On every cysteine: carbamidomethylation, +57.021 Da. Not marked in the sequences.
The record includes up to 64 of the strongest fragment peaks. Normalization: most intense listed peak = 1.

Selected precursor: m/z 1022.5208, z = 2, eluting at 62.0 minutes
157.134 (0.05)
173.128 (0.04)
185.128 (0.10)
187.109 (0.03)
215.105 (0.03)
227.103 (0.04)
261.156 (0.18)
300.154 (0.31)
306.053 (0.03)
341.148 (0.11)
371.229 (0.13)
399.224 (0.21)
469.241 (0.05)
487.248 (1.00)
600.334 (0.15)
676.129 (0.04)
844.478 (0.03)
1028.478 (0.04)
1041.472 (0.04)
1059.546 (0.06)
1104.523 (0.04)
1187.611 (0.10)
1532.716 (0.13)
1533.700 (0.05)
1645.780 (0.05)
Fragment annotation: y(2) +NK = 261.156, y(4) +PE = 487.248, y(5) +L = 600.334, y(9) = 1059.546, y(11) +GA = 1187.611, y(14) +DET = 1532.716, y(15) +I = 1645.780, b(2) +AI = 185.128, b(3) +D = 300.154, b(4) +V = 399.224, y(4)-H2O = 469.241, a(2) = 157.134, a(4) = 371.229, internal PE = 227.103
Proposed peptide: AIDVIDETGASQMLLPENK
Confidence: 99%
Modified residues: none
Formula: C87H146N22O32S
Calculated mass: 2043.0194 Da
Precursor error: +3.7 ppm
Intensity explained: 84%
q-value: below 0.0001
Protein's organism: Brucella abortus
Observed mass: 2043.027 Da
Residues whose order the peaks leave open: A1-I2, D6-T8, G9-A10, S11-L14, P16-E17, N18-K19

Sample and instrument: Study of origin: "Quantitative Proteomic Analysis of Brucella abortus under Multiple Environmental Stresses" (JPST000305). The sample comes from Brucella abortus. Cells were washed, sonicated in lysis buffer, then proteins were reduced, alkylated and trypsin-digested in solution. Nano-LC C18, 195 min gradient, Q Exactive HF, data-dependent top-15 HCD, label-free quantification with Proteome Discoverer/SEQUEST. Protein cleavage by trypsin.